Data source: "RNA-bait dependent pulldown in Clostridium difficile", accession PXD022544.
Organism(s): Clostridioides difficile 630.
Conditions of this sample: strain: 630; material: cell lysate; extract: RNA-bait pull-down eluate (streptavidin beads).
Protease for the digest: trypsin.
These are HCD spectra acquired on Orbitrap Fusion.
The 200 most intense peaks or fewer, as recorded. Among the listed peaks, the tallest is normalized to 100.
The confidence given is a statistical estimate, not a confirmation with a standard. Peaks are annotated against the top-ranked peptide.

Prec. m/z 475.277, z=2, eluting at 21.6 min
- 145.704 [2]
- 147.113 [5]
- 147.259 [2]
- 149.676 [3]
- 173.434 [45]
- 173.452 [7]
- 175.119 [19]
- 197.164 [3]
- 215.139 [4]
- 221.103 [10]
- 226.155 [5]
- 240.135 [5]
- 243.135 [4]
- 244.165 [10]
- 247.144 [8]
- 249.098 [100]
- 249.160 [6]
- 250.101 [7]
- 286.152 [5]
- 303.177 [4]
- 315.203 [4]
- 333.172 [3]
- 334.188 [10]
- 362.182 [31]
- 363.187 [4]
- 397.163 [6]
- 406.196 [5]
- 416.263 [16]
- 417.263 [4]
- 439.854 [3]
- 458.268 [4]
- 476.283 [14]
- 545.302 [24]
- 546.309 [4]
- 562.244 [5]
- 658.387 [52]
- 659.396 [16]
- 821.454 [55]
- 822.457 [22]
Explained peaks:
175.119: y1+ +R
303.177: y3+ +GA
416.263: y4+ +L
545.302: y5+ +E
658.387: y6+ +I
821.454: y7+ +Y
286.152: y3-NH3+
406.196: internal-YIE
417.263: y4+ iso1
546.309: y5+ iso1
659.396: y6+ iso1
822.457: y7+ iso1
First choice: KYIELGAR
Confidence in the match: confident, 99%
PTMs: none
Monoisotopic mass: 948.5393 Da
Matched intensity: 42%
Bonds covered: 6 of 7
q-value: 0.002
Protein match: ATP-dependent zinc metalloprotease FtsH (ftsH2, Q181G0)
Species: Clostridioides difficile
Observed mass: 948.539 Da